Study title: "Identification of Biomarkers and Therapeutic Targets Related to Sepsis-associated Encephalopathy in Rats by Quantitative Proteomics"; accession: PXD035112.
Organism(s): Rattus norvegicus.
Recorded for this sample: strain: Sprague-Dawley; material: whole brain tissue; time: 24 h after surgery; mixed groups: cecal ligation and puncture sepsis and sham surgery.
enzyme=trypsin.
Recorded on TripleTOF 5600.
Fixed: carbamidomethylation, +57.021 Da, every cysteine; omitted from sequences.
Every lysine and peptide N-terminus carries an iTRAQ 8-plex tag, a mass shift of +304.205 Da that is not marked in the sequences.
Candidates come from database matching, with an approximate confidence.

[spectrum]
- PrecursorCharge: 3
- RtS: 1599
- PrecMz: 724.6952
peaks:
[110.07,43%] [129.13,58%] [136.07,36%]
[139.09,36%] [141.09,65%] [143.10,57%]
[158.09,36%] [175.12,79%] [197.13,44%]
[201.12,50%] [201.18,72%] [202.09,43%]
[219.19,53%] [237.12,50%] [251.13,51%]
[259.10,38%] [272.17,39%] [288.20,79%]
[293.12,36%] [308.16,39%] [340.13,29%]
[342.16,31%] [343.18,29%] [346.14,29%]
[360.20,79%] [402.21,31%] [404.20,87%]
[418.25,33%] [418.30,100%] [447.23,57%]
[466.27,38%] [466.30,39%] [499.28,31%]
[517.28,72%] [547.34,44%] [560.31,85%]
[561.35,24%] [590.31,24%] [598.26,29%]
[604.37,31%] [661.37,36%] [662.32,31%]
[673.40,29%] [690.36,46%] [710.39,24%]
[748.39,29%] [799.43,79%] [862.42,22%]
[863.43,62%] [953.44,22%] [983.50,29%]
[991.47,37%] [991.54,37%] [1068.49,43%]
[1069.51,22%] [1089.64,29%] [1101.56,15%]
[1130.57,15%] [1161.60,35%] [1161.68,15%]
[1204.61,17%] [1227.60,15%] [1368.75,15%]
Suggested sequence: IEGSGDQIDTYELSGGAR - firm, 99%
Modifications: only the fixed ones | Elemental formula: C84[13C]7H146N25[15N]O35 | Monoisotopic mass: 2171.0649 Da | Mass error: -0.5 ppm | Share of listed intensity explained: 25% | Backbone bonds with an ion: 9 of 17 | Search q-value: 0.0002 | Source protein: Dynamin-1 (Dnm1, P21575) | Position in protein: 344-361 | Taxon: Rattus norvegicus
Peak labels:
y1-NH3 158.09
y1 175.12
y4-NH3 343.18
y4 360.20
b1 418.30
y5 447.23
b2 547.34
y6 560.31
b3 604.37
b6 863.43
y10 1068.49